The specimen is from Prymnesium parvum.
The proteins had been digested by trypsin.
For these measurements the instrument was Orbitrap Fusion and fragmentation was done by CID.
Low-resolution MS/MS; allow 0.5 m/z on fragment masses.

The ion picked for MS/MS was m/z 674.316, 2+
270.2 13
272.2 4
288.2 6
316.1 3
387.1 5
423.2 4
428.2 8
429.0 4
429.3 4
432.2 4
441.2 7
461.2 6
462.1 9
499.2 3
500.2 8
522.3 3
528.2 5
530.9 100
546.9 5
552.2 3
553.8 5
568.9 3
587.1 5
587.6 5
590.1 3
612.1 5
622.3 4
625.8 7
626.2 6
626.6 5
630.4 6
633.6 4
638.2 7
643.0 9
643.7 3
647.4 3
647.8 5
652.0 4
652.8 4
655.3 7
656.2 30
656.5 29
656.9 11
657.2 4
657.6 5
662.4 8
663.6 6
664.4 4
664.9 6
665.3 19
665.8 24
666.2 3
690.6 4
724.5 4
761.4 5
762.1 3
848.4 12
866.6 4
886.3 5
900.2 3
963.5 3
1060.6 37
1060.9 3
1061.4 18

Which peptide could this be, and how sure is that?
SSIPDGGQC[Carbamidomethyl]SALR
Certainty: 99%
Alternatives: nothing close

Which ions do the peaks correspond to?
- 270.2: b3-H2O or y2-H2O
- 428.2: y4-H2O
- 500.2: b5
- 530.9: y10++
- 665.3: precursor-H2O++
- 848.4: y8
- 1060.6: y10

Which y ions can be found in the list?
y8 and y10.

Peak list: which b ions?
b5.